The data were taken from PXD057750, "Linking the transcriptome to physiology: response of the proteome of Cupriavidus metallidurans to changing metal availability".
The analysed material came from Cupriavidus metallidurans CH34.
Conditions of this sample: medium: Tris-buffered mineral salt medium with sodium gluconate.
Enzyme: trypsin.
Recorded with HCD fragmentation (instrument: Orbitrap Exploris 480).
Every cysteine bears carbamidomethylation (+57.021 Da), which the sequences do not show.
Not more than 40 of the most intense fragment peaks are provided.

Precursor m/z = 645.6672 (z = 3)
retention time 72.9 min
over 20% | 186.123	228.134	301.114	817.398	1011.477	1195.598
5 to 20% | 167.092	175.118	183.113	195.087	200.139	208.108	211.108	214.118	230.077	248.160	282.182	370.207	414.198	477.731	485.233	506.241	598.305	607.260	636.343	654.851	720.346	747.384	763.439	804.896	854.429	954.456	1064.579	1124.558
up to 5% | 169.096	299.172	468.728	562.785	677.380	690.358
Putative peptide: INVN[+0.9840]GGAIAIGHPIGASGCR
Match confidence: very high, 99%
Modified residues: deamidation on N4
Calculated monoisotopic mass: 1933.9792 Da
Precursor mass error: +0.3 ppm
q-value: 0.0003
Taxon: Cupriavidus metallidurans
Measured neutral mass: 1933.980 Da
Order taken from the database: I1-N2, G15-C19
Fragment annotation: 167.092 int. GH-CO; 175.118 y_1; 186.123 int. NV-CO; 195.087 int. GH; 200.139 a_2; 211.108 b_2-NH3; 214.118 int. NV; 228.134 b_2; 230.077 int. N[+0.9840]GG; 299.172 int. GGAI; 301.114 int. N[+0.9840]GGA; 468.728 y_9-H2O++; 477.731 y_9++; 506.241 y_10++; 562.785 y_11++; 598.305 y_12++; 607.260 y_6; 654.851 y_13++; 690.358 y_14++; 720.346 y_7; 747.384 y_16++; 804.896 y_17++; 817.398 y_8; 854.429 y_18++; 954.456 y_9; 1011.477 y_10; 1124.558 y_11; 1195.598 y_12